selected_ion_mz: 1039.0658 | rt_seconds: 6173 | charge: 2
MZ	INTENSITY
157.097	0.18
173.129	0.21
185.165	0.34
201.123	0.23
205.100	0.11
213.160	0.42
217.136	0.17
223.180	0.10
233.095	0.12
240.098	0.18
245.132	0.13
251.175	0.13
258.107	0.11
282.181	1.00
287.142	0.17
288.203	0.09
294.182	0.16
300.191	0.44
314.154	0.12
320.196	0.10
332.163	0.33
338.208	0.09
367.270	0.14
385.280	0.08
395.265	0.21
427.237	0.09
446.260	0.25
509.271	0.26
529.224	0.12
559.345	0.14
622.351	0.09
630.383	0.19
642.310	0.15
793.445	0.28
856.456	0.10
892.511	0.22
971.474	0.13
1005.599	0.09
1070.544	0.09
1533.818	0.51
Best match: IVSLMPSNTEIVYALGLEK (99%)
Modifications: none
Elemental formula: C94H157N21O29S
Bond coverage: 9 of 18
Protein match: Periplasmic binding family protein (BG04_4294, A0A0B6A8T1)
Position in protein: 65-83
Order not fixed by the main ion series: I1-V2, L4-M5, P6-E10, G16-K19
Labelled peaks: 173.129 (internal SL-28) | 185.165 (a2) | 201.123 (internal SL) | 213.160 (b2) | 217.136 (internal LM-28) | 245.132 (internal LM) | 282.181 (b3-18) | 300.191 (b3) | 314.154 (internal SLM-18) | 332.163 (internal SLM) | 395.265 (b4-18) | 446.260 (y4) | 529.224 (internal PSNTE) | 559.345 (y5) | 630.383 (y6) | 642.310 (internal PSNTEI) | 793.445 (y7) | 892.511 (y8) | 1005.599 (y9) | 1533.818 (y14)

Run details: Taxon: Priestia megaterium NBRC 15308 = ATCC 14581. Proteolytic enzyme: trypsin. What were the spectra measured on? Q Exactive.